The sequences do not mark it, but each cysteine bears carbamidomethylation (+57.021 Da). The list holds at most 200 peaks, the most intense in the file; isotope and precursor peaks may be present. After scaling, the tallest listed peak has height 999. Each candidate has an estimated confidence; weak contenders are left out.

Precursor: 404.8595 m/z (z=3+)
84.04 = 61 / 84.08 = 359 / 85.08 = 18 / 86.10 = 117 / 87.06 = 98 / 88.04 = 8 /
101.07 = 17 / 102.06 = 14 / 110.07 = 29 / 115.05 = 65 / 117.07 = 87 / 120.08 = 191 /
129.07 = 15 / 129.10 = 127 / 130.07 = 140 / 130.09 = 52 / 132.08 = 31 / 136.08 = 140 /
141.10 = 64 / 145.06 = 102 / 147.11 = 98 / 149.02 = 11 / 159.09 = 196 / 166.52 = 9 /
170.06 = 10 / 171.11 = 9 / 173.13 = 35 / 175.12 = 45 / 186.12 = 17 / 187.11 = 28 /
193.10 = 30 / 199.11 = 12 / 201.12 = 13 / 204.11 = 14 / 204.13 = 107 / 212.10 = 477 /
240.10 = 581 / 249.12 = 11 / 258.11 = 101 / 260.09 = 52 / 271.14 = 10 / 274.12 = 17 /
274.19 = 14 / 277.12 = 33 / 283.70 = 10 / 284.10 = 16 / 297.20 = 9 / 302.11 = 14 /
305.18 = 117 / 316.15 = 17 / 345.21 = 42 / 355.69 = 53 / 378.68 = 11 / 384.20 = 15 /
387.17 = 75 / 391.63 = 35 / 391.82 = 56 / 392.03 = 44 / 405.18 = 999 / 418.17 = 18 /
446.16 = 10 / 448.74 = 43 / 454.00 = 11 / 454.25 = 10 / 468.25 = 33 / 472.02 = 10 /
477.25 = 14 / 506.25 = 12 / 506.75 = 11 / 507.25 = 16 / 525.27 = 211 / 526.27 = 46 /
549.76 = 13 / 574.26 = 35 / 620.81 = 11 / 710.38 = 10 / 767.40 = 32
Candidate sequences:
1) SGDWK(gg)GYTGK: 0.99
Elemental formula: C53H77N15O18
Monoisotopic mass: 1211.5571 Da
Mass error: -0.4 ppm
Intensity explained: 33%
Neutral mass: 1211.557 Da
Annotated peaks:
84.08  Imm-K-NH3
85.08  Imm-K-NH3 13C
88.04  Imm-D
117.07  a2
129.10  y1-H2O
130.09  y1-NH3
136.08  Imm-Y
145.06  b2
147.11  y1
159.09  Imm-W
186.12  y2-H2O
187.11  y2-NH3
204.13  y2
260.09  b3
305.18  y3
384.20  y6(2+)
418.17  a4
446.16  b4
468.25  y4
477.25  y7(2+)
525.27  y5
526.27  y5 13C
767.40  y6

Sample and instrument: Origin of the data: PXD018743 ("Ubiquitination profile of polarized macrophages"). The sample analysed here came from Mus musculus. Conditions of this sample: material: macrophages; treatment: interleukin-4; extract: K-ε-GG ubiquitin remnant peptide enrichment. The sample was digested using trypsin. Mass spectrometer Q Exactive, fragmentation HCD.